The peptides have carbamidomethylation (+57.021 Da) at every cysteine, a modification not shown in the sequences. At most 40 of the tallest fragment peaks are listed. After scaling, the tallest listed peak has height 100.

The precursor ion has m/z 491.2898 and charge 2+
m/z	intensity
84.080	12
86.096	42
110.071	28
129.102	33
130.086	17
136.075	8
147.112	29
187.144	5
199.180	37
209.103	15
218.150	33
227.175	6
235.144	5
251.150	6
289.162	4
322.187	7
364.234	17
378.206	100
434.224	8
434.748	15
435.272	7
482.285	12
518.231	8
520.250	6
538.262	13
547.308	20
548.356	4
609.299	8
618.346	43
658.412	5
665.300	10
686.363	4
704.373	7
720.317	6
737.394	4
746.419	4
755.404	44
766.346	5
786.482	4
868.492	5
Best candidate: IIHALSEAK - 99%
Chemical formula: C44H76N12O13 | Calculated mass: 980.5655 Da | Precursor mass error: -0.4 ppm | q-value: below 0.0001 | From protein: TPR domain protein with HTH18 domain (PIOMA14_I_1465, A0A0S3UKF6) | Protein positions: 150-158 | Taxon: Prevotella intermedia | Precursor neutral mass: 980.565 Da | Residues the ladder does not order: S6-E7
Identified fragments:
| m/z | ion |
|---|---|
| 84.080 | Imm-K-NH3 |
| 86.096 | Imm-L/I |
| 110.071 | Imm-H |
| 129.102 | y1-H2O |
| 130.086 | y1-NH3 |
| 147.112 | y1 |
| 199.180 | a2 |
| 209.103 | y4-NH3++ |
| 218.150 | y2 |
| 227.175 | b2 |
| 251.150 | IH internal |
| 322.187 | IHA internal |
| 364.234 | b3 |
| 378.206 | y7++ |
| 434.224 | y4 |
| 434.748 | y8++ |
| 435.272 | b4 |
| 482.285 | prec-H2O++ |
| 547.308 | y5 |
| 548.356 | b5 |
| 618.346 | y6 |
| 737.394 | y7-H2O |
| 746.419 | b7-H2O |
| 755.404 | y7 |
| 868.492 | y8 |

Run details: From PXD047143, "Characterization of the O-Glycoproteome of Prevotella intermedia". In terms of species, the sample is from Prevotella intermedia ATCC 25611 = DSM 20706. Sample conditions: strain: ATCC 25611. Proteolysis was carried out with trypsin. Tandem mass spectra were obtained on Orbitrap Fusion Lumos.